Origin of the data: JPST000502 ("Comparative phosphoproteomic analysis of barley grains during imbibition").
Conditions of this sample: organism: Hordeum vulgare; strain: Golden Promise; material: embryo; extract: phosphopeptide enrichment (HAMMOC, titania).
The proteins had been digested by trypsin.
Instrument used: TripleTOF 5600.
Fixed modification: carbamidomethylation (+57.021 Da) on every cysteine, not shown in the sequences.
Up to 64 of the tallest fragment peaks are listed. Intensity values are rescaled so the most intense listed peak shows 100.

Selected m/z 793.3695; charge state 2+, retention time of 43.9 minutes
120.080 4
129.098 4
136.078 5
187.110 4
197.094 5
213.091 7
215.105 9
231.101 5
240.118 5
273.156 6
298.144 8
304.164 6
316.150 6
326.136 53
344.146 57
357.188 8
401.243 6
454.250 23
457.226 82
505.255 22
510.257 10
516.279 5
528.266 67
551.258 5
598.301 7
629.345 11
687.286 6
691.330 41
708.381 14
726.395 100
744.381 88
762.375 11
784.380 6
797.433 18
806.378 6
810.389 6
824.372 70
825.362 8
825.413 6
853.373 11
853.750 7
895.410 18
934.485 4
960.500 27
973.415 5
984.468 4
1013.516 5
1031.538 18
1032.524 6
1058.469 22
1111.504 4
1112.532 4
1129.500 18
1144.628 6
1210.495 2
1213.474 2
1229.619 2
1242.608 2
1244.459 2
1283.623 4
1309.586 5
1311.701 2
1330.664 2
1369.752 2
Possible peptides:
  [+42.0106]-ATELAYAPPMKS[+79.9663]GK - 99%
PTMs: acetylation on the N-terminus and phosphorylation on S12; Explained intensity: 81%; Backbone bonds with an ion: 6 of 13; Neutral mass: 1584.724 Da
Fragment ions: 136.078 (imm Y), 187.110 (a2), 197.094 (b2-H2O), 215.105 (b2), 273.156 (y3-H3PO4), 316.150 (a3), 326.136 (b3-H2O), 344.146 (b3), 401.243 (y4-H3PO4), 454.250 (int PPMK), 457.226 (b4), 510.257 (b5-H2O), 516.279 (y10-H3PO4++), 528.266 (b5), 629.345 (y6-H3PO4), 691.330 (b6), 726.395 (y7-H3PO4), 744.381 (parent-H3PO4++), 762.375 (b7), 784.380 (parent-H2O++), 797.433 (y8-H3PO4), 806.378 (y7-H2O), 824.372 (y7), 895.410 (y8), 960.500 (y9-H3PO4), 1031.538 (y10-H3PO4), 1058.469 (y9), 1111.504 (y10-H2O), 1129.500 (y10), 1144.628 (y11-H3PO4), 1242.608 (y11)